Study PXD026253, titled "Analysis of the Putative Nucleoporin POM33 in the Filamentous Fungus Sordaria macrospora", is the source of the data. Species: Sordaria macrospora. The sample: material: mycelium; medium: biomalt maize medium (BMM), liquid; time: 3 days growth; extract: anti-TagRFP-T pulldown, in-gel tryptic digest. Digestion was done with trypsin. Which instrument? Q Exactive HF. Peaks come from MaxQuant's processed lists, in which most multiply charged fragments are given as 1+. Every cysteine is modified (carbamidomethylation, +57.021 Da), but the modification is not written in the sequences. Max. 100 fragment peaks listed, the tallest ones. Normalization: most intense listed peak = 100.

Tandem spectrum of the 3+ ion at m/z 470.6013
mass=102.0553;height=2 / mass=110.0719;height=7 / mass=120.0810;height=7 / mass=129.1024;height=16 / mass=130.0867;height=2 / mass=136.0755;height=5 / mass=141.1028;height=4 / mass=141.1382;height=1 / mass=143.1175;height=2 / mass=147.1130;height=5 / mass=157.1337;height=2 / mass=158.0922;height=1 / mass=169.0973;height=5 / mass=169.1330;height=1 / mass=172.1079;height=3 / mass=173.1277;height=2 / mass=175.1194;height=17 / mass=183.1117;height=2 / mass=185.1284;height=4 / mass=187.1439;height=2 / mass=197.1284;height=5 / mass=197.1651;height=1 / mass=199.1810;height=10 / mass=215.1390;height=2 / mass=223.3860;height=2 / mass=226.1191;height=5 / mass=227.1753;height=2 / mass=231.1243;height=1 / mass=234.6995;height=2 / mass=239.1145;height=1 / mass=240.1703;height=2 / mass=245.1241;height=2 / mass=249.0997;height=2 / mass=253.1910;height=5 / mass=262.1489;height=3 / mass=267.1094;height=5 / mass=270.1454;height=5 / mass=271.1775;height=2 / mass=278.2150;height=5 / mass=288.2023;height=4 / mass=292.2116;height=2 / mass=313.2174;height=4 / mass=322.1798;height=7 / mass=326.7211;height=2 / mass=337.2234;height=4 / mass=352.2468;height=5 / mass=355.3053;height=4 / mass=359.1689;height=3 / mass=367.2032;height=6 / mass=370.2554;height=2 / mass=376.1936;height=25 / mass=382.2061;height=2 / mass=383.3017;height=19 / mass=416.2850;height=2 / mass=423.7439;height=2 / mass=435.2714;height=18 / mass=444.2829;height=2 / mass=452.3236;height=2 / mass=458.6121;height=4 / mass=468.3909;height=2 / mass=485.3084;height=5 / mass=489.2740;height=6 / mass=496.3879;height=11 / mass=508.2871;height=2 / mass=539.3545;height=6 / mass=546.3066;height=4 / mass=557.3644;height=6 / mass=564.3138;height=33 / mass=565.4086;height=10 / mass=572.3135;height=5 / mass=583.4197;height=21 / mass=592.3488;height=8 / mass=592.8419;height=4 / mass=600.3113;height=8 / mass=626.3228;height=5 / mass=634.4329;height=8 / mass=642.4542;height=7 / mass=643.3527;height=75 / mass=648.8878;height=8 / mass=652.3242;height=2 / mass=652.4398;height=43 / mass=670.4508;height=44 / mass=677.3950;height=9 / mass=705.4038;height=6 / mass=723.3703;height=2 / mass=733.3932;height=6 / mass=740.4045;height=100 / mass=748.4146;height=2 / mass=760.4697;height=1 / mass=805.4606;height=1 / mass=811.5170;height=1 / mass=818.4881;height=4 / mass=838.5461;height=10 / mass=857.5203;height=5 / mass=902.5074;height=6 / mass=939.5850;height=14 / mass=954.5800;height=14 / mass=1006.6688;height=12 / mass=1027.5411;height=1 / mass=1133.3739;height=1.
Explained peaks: y1 +R 175.1194, y2 +L 288.2023, y3 +F 435.2714, y4 +E 564.3138, y5 +L 677.3950, y7 +GA 805.4606, y8 +P 902.5074, b4 508.2871, b7 +PGA 733.3932, b7++ 367.2032, b8++ +L 423.7439, y1-NH3 158.0922, y2-NH3 271.1775, y4-H2O 546.3066, a7 705.4038, E immonium 102.0553, H immonium 110.0719, F immonium 120.0810
Ranked matches:
  IKHEPGALEFLR - near certain, 99%
Formula: C65H104N18O17
Mass error: -0.4 ppm
Cleavages seen: 7 of 11
Taxon: Sordaria macrospora
Measured neutral mass: 1408.782 Da